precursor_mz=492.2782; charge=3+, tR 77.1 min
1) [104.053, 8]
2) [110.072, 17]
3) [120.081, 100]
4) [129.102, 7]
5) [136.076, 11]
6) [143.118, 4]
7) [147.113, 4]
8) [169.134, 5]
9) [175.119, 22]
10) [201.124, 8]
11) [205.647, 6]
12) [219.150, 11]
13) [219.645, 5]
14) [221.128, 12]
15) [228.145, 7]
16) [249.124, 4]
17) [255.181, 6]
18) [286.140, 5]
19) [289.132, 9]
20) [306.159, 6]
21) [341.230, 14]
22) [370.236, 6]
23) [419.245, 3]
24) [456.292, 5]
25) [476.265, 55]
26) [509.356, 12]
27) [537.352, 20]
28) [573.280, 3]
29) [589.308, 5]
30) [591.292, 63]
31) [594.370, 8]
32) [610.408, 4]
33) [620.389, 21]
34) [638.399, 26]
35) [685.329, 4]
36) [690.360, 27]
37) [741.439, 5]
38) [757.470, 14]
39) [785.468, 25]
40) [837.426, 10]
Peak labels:
175.12  y1 +R
306.16  y2 +M
419.25  y3 +L
476.27  y4 +G
591.29  y5 +D
690.36  y6 +V
837.43  y7 +F
228.15  b2 +AR
341.23  b3 +L
219.65  b4++ +P
537.35  b5 +V
638.40  b6 +T
785.47  b7 +F
289.13  y2-NH3
573.28  y5-H2O
620.39  b6-H2O
509.36  a5
610.41  a6
757.47  a7
201.12  int VT
221.13  int TF-CO
249.12  int TF
286.14  int DGL
104.05  immonium M
120.08  immonium F
Candidates:
#1 ARLPVTFVDGLMR (very strong, 99%)
Modified residues: none
Calculated mass: 1473.8126 Da
Matched intensity: 82%
Backbone bonds with an ion: 11 of 12
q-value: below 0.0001
Protein's organism: Myxococcus xanthus
Residues whose order the peaks leave open: A1-R2

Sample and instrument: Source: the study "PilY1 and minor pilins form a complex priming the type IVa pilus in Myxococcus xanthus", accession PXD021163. In terms of species, the sample is from Myxococcus xanthus DK 1622. Recorded for this sample: strain: DK1622 derivative. The proteins had been digested by trypsin. The data come from Q Exactive.